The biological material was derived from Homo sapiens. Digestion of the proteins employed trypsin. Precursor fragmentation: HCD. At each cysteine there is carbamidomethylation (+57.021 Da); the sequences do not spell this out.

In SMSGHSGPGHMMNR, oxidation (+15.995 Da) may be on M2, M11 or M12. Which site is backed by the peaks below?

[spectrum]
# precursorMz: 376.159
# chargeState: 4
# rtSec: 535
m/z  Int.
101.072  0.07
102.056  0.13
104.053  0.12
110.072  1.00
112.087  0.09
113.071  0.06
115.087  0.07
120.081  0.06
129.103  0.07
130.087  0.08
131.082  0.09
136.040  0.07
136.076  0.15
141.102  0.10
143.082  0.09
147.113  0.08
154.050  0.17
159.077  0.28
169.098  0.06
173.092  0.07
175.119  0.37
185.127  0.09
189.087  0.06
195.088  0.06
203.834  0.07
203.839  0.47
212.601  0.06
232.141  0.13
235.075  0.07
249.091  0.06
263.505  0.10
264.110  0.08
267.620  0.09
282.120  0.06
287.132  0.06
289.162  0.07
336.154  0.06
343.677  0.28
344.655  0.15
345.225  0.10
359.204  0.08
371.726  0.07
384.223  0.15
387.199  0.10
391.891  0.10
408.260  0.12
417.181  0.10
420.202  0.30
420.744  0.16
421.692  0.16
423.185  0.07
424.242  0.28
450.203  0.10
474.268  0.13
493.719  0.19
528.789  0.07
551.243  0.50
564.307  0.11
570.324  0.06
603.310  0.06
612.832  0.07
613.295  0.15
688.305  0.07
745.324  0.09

Modification at M2 explains y7^2 at 421.692, y9^2 at 493.719 and y4 at 551.243; modification at M11 does not. Looking at y3 at 420.202, y9^2 at 493.719 and y4 at 551.243, the match is with M2, not with M12. The site of modification is M2; the peptide is SM[+15.9949]SGHSGPGHMMNR.

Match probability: 0.99
Peak assignments: y1 (175.119), y2 (289.162), y3 (420.202), y4 (551.243), y5 (688.305), y5^2 (344.655), y6 (745.324), y7^2 (421.692), y8^2 (450.203), y9^2 (493.719), y12^3 (423.185), b2 (235.075), SGH-H2O internal (264.110), SGH internal (282.120), M immonium (104.053), H immonium (110.072), R-NH3 immonium (112.087)